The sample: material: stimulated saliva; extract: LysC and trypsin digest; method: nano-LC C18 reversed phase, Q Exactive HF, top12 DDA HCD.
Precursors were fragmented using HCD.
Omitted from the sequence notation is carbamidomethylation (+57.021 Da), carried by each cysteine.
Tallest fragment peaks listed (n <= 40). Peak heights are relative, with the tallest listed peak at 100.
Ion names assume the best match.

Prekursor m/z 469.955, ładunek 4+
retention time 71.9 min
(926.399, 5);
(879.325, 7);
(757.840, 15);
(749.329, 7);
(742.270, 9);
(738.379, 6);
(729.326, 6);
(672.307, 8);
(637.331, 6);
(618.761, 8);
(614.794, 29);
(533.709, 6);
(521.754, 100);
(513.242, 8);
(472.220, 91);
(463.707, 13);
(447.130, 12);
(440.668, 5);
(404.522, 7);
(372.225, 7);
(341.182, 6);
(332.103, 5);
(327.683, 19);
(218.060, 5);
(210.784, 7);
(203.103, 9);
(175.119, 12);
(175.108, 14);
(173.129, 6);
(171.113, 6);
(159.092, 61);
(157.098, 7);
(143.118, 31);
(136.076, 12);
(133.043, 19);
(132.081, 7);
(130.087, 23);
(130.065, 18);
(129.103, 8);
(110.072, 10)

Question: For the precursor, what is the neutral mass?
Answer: It is 1875.791 Da, since (m/z − 1.00728) × 4 gives that value.

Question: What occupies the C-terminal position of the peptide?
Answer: Arginine (R).

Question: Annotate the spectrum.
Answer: {"y1": 175.119, "y4++": 327.683, "y6++": 472.220, "y7++": 521.754, "y8++": 614.794, "y9++": 672.307, "y10++": 729.326, "y11++": 757.840, "b2": 203.103, "y4-NH3": 637.331, "y6-NH3": 926.399, "y6-NH3++": 463.707, "y7-NH3++": 513.242, "y11-NH3++": 749.329, "a2": 175.108, "int. CG": 218.060, "int. CGN": 332.103, "int. CGND": 447.130, "H immonium": 110.072, "C(cam) immonium": 133.043, "W immonium": 159.092}

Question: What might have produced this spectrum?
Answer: TTCGNDWVCEHRWR (very strong)

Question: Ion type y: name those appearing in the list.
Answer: y1, y4, y6, y7, y8, y9, y10 and y11.

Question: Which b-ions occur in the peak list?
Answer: b2.